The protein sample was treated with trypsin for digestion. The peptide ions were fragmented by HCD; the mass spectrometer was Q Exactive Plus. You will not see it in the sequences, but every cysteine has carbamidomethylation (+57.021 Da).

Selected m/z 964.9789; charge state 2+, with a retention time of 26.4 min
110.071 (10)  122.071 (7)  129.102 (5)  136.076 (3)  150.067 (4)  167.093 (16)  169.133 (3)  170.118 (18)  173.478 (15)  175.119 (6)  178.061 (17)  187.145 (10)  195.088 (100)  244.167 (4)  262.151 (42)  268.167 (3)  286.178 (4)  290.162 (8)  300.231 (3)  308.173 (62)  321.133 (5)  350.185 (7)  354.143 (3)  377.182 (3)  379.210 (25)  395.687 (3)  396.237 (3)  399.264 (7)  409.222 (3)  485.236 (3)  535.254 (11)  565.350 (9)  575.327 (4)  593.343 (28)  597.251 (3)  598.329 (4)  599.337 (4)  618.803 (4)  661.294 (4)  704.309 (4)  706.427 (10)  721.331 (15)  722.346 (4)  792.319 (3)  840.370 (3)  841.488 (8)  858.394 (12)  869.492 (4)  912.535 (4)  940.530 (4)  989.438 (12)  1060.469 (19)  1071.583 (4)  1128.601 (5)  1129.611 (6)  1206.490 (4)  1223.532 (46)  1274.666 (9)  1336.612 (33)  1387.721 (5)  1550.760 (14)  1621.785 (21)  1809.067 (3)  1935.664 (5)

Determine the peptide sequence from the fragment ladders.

For precursor m/z 964.9789 and charge 2+: neutral mass 1927.943 Da.

y series read C-terminus first; origin at water plus a proton (19.018):
y1 175.119: +156.101 = R
y2 262.151: +87.032 = S
y3 377.182: +115.031 = D
y5 535.254: +158.072 = a gap consistent with A + S, or G + T
y6 721.331: +186.077 = W
y7 858.394: +137.063 = H
y8 989.438: +131.044 = M
y9 1060.469: +71.031 = A
y10 1223.532: +163.063 = Y
y11 1336.612: +113.080 = L/I
y? 1550.760: +214.148 = a gap consistent with L/I + T
y? 1621.785: +71.025 = A
What is left from the last y ion to MH+: 307.17 = an unassigned stretch

b fragments, read from the N-terminus, starting with one proton (1.007):
b2 195.088: +194.081 = a gap consistent with G + H
b3 308.173: +113.085 = L/I
b4 379.210: +71.037 = A
b? 593.343: +214.133 = a gap consistent with L/I + T
b? 706.427: +113.084 = L/I
b? 869.492: +163.065 = Y
b? 940.530: +71.038 = A

From these steps alone: [194.081 Da]LA[214.133 Da]LYAMHW[158.072 Da]DSR. Read L as L or I.

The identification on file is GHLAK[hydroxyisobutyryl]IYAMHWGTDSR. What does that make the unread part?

The gap of 194.081 is GH, calculated 194.080.
The gap of 214.133 is K[hydroxyisobutyryl], calculated 214.132.
The gap of 158.072 is GT, calculated 158.069.
The peptide's calculated mass is 1927.936 Da.

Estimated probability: 90%
Interpreted peaks:
H immonium: 110.071
Y immonium: 136.076
a2: 167.093
y1: 175.119
b2: 195.088
y2: 262.151
int AK[hydroxyisobutyryl]: 286.178
b3-H2O: 290.162
b3: 308.173
y3: 377.182
b4: 379.210
int LAK[hydroxyisobutyryl]: 399.264
y5: 535.254
a5: 565.350
b5-H2O: 575.327
b5: 593.343
y6-NH3: 704.309
b6: 706.427
y6: 721.331
y7-H2O: 840.370
y7: 858.394
b7: 869.492
a8: 912.535
b8: 940.530
y8: 989.438
y9: 1060.469
y10: 1223.532
y11: 1336.612
y12: 1550.760
y13: 1621.785